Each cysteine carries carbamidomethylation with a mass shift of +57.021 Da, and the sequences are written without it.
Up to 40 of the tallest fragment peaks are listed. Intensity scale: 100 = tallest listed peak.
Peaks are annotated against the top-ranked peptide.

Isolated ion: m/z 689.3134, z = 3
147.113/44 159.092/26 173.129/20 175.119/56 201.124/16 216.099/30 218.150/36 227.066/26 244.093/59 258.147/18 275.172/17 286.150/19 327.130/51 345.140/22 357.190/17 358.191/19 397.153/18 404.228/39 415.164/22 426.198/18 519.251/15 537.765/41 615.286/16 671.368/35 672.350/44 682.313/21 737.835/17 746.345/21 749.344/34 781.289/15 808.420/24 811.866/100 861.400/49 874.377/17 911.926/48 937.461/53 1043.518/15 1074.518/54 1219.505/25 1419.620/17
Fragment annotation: 147.11: y_1, 159.09: W immonium, 201.12: y_2-NH3, 216.10: a_2, 218.15: y_2, 227.07: b_2-NH3, 244.09: b_2, 327.13: b_3-H2O, 345.14: b_3, 404.23: y_3, 426.20: b_4-H2O, 519.25: y_4, 682.31: y_12 2+, 737.84: y_13-NH3 2+, 746.35: y_13 2+, 749.34: y_6, 811.87: y_14 2+, 861.40: y_15 2+, 911.93: y_16 2+
Peptide: DQTVMQNTAGRN(deam)TEDWAK (weak, 60%) or DQTVMQN(deam)TAGRNTEDWAK (very weak, 30%)
Observed mass: 2064.918 Da

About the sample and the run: The sample was obtained from Ursus arctos arctos. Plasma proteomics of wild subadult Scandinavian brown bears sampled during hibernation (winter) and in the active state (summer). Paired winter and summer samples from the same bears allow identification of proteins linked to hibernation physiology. Recorded for this sample: material: blood plasma (EDTA); extract: 50K MWCO filter permeate. Digestion protease: trypsin. The instrument was Q Exactive HF, and the fragmentation method was HCD.